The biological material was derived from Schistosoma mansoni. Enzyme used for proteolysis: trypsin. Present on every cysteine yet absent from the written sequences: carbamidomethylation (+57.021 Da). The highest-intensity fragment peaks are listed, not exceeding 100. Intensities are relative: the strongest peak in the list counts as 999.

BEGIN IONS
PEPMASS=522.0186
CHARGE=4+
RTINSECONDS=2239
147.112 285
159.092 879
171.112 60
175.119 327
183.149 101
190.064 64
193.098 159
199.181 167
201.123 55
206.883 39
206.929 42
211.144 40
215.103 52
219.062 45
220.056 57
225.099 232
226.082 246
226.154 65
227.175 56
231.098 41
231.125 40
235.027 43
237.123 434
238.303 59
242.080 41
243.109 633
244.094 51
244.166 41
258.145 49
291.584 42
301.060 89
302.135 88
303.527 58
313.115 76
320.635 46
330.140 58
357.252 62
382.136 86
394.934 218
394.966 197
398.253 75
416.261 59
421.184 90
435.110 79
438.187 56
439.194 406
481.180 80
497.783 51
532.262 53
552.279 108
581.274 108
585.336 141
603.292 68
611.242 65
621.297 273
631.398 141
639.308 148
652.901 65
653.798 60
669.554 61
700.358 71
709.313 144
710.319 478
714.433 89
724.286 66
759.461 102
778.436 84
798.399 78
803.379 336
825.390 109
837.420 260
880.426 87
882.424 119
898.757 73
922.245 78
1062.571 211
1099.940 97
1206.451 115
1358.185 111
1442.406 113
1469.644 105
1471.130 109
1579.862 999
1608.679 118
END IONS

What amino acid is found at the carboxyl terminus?
It is lysine (K).

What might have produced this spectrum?
HSVDLSWTPPKHDGGNPIK
How sure: 0.99
Other possibilities: none

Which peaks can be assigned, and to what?
y1+ at 147.112 | imm(W) at 159.092 | b2+ at 225.099 | int SVD at 302.135 | y3+ at 357.252 | b4-H2O+ at 421.184 | b4+ at 439.194 | b5+ at 552.279 | y6+ at 585.336 | b6-H2O+ at 621.297 | b6+ at 639.308 | y7+ at 700.358 | b7+ at 825.390 | y8+ at 837.420 | y10+ at 1062.571

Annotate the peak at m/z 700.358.
The m/z 700.358 peak is y7+, meaning the last 7 residues (DGGNPIK), charge 1+.

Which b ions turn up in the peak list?
b2, b4, b5, b6 and b7.